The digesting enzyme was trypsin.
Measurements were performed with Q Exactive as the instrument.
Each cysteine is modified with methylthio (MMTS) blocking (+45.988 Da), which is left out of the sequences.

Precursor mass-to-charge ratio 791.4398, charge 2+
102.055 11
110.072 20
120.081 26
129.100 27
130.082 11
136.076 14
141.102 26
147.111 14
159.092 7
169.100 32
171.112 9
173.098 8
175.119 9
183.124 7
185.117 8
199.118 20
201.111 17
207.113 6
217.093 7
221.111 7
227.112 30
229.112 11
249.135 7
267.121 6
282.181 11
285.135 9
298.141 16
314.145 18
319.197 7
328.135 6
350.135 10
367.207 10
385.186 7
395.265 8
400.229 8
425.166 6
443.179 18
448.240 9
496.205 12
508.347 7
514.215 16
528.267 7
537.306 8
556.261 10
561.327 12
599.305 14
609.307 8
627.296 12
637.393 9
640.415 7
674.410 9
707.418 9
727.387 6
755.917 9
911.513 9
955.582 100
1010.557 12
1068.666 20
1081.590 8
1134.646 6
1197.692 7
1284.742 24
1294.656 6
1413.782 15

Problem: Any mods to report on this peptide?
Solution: No modification to report.

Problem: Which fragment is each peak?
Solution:
147.111: y1+
319.197: y3+
448.240: y4+
561.327: y5+
674.410: y6+
955.582: y9+
1068.666: y10+
1197.692: y11+
1284.742: y12+
1413.782: y13+
755.917: y14++
169.100: b2+
298.141: b3+
514.215: b5+
627.296: b6+
1134.646: b11+
496.205: b5-H2O+
141.102: a2+
599.305: a6+
282.181: internal LPA
395.265: internal LPAL
443.179: internal PESE
508.347: internal PALLL
556.261: internal PESEL
637.393: internal PALLLE
102.055: imm. E

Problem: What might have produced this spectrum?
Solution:
* APESELPALLLEATK, 99%

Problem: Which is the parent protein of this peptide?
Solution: Signal transducer and activator of transcription (STAT6, A0A8V1A4W2), residues 309 to 323.

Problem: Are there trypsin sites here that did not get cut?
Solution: Zero.

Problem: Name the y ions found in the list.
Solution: y1, y3, y4, y5, y6, y9, y10, y11, y12, y13 and y14.